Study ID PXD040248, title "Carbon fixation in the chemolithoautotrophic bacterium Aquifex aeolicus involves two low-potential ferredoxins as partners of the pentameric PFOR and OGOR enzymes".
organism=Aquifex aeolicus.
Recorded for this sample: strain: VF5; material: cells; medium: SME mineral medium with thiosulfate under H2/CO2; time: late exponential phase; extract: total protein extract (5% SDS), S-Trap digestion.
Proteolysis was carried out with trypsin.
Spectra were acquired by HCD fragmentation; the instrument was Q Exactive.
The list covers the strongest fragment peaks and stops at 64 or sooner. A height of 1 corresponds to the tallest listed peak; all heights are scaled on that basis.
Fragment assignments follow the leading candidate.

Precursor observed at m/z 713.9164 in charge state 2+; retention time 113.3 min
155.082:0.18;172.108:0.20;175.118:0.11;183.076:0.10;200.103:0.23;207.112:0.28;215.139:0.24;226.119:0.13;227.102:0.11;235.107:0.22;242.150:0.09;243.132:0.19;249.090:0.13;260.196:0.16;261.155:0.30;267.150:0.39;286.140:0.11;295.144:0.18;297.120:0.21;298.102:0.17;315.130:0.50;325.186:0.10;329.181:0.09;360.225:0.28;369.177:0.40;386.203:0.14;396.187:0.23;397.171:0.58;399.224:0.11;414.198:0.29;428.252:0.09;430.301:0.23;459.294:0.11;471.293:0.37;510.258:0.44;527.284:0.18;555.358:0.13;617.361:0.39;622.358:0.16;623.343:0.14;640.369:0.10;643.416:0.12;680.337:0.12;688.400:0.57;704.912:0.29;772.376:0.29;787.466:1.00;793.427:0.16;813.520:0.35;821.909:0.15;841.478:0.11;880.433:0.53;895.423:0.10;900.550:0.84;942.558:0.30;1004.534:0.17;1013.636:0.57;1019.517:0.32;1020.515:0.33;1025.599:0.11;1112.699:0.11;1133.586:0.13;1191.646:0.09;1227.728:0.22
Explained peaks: 261.155 y2 +NK; 360.225 y3 +V; 459.294 y4 +V; 617.361 y6 +GT; 688.400 y7 +A; 787.466 y8 +V; 900.550 y9 +I; 1013.636 y10 +L; 1112.699 y11 +V; 1227.728 y12 +D; 200.103 b2 +QA; 315.130 b3 +D; 414.198 b4 +V; 527.284 b5 +L; 640.369 b6 +I; 183.076 b2-NH3; 297.120 b3-H2O; 298.102 b3-NH3; 396.187 b4-H2O; 397.171 b4-NH3; 510.258 b5-NH3; 622.358 b6-H2O; 623.343 b6-NH3; 172.108 a2; 386.203 a4; 704.912 p-H2O²⁺; 286.140 int ADV; 329.181 int VAGT; 399.224 int ADVL
What it could be:
* QADVLIVAGTVVNK (prob. 99%)
Modifications: none
Theoretical neutral mass: 1425.8191 Da
Precursor error: -0.6 ppm
Explained intensity: 55%
Bond coverage: 10 of 13
Neutral mass: 1425.818 Da